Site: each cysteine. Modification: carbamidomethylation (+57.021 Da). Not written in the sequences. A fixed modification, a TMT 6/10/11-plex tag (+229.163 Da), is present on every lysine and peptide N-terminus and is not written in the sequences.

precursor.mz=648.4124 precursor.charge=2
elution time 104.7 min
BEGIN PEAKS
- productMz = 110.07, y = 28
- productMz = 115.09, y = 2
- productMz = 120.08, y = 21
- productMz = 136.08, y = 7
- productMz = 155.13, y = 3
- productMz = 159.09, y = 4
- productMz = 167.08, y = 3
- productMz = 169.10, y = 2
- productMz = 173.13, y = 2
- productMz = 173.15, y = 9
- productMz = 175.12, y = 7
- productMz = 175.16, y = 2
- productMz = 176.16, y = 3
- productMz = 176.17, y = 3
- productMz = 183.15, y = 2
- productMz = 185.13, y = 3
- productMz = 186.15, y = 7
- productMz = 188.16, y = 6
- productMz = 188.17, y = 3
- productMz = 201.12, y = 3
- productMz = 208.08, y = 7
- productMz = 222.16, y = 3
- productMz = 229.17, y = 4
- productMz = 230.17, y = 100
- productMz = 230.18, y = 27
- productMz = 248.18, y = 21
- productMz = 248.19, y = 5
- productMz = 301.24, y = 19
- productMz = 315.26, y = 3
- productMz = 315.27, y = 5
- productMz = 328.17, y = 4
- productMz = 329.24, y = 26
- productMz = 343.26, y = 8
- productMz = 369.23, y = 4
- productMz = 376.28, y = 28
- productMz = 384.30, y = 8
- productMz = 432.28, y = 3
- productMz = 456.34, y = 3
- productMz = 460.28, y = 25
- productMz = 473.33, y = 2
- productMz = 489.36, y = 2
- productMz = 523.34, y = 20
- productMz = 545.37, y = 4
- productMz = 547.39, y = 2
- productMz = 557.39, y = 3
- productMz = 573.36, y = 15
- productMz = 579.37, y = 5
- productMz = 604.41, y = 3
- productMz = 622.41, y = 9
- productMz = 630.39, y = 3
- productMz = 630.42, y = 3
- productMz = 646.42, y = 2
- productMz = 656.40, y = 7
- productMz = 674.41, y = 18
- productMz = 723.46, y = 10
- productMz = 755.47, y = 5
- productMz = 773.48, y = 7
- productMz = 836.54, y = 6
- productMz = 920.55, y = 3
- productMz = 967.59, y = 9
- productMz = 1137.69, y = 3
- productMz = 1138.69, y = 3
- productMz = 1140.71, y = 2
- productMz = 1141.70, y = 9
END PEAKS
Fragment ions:
| m/z | ion |
|---|---|
| 120.08 | imm(F) |
| 173.13 | int. TV-CO |
| 201.12 | int. TV |
| 230.17 | tag ion |
| 301.24 | a1+ |
| 329.24 | b1+ |
| 376.28 | y1+ |
| 432.28 | a2+ |
| 460.28 | b2+ |
| 523.34 | y2+ |
| 545.37 | a3+ |
| 573.36 | b3+ |
| 604.41 | y3-H2O+ |
| 622.41 | y3+ |
| 646.42 | a4+ |
| 656.40 | b4-H2O+ |
| 674.41 | b4+ |
| 723.46 | y4+ |
| 755.47 | b5-H2O+ |
| 773.48 | b5+ |
| 836.54 | y5+ |
| 920.55 | b6+ |
| 967.59 | y6+ |
Shortlist:
1) VMLTVFK - high
Modifications: only the fixed ones
Precursor mass error: +1.1 ppm
Explained intensity: 59%
Source protein: N-alpha-acetyltransferase 40 (NAA40, Q86UY6)
Protein positions: 171-177
Observed mass: 1294.810 Da

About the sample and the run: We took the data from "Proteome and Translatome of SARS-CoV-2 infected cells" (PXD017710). The sample under study is from Homo sapiens. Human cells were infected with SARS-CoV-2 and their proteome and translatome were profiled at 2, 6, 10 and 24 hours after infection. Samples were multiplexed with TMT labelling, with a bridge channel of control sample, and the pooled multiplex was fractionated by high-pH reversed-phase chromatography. Experimental condition: run type: fraction series; material: cells; fraction: 8. The peptides come from proteins digested with trypsin. Instrument and fragmentation method: Q Exactive HF, HCD.